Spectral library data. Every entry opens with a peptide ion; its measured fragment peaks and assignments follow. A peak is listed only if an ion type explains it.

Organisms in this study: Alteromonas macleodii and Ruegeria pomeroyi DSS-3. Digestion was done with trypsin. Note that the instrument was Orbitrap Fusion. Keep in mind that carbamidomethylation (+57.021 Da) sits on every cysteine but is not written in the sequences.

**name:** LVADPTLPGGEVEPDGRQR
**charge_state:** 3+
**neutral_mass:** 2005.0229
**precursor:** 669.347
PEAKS
171.113 (int. 5.1) "internal-VA",
175.119 (int. 10.1) "y1",
181.097 (int. 10.8) "internal-PT-H2O",
185.165 (int. 62.3) "a2",
199.107 (int. 6.2) "internal-PT",
213.159 (int. 30.9) "b2",
284.197 (int. 5.0) "b3",
286.141 (int. 3.4) "internal-VAD",
341.146 (int. 4.1) "internal-PGGE",
399.223 (int. 6.7) "b4",
499.271 (int. 4.0) "y4-NH3",
516.300 (int. 19.5) "y4",
569.254 (int. 5.5) "internal-PGGEVE",
600.292 (int. 3.5) "y11++",
640.307 (int. 6.7) "y12-NH3++",
648.816 (int. 52.5) "y12++",
705.359 (int. 8.7) "y13++",
710.375 (int. 4.9) "y6-H2O",
728.380 (int. 3.2) "y6",
755.886 (int. 7.7) "y14++",
795.403 (int. 6.9) "y15-H2O++",
795.904 (int. 10.1) "y15-NH3++",
804.409 (int. 100.0) "y15++",
861.927 (int. 3.9) "y16++",
897.439 (int. 14.7) "y17++",
897.940 (int. 18.0) "y17++ 13C",
1278.623 (int. 4.2) "y12-H2O",
1279.603 (int. 8.1) "y12-NH3",
1296.632 (int. 4.4) "y12"
//
P(correct): 99%